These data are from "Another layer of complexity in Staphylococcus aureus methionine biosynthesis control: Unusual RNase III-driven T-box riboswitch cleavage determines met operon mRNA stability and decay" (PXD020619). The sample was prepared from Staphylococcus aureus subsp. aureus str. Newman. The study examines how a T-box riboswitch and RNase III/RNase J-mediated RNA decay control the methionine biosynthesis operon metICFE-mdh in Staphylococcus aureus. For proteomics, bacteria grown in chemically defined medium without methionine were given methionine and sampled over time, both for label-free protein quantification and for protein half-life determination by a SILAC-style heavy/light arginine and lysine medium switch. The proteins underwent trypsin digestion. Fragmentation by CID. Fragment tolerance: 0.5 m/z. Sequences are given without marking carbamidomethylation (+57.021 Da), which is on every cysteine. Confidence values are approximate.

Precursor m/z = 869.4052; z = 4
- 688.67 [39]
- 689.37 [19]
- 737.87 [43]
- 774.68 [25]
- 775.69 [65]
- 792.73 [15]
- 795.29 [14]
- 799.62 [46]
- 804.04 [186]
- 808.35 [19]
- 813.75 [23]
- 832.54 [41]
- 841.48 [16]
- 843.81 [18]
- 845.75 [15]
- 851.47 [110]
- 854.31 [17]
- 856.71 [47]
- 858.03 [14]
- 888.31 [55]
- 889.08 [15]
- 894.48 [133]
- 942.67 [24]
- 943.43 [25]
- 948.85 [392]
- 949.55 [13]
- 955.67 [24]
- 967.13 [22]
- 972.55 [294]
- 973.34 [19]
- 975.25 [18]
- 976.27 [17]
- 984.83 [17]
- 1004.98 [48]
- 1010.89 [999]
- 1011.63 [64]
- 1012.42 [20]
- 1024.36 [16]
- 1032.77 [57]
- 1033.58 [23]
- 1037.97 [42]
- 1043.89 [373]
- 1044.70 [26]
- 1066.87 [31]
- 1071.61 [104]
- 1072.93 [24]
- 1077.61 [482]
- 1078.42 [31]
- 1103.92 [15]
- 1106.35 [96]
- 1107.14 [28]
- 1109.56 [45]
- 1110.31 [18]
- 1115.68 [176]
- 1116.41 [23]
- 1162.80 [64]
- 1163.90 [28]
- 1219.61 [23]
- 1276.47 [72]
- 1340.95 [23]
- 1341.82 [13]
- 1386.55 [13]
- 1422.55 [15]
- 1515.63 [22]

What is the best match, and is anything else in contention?
1) MNTVDAYENLLFDCLKGDATNFTHWEELK (prob. 0.99)

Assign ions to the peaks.
851.47 y21+++; 894.48 y22+++; 948.85 y23+++; 972.55 y24+++; 1010.89 y25+++; 1032.77 y17++; 1043.89 y26+++; 1106.35 y18++; 1115.68 y28+++; 1162.80 y19++

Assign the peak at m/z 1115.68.
It is y28+++ at m/z 1115.68: the last 28 residues (NTVDAYENLLFDCLKGDATNFTHWEELK), charge 3+.

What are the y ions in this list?
y17, y18, y19, y21, y22, y23, y24, y25, y26 and y28.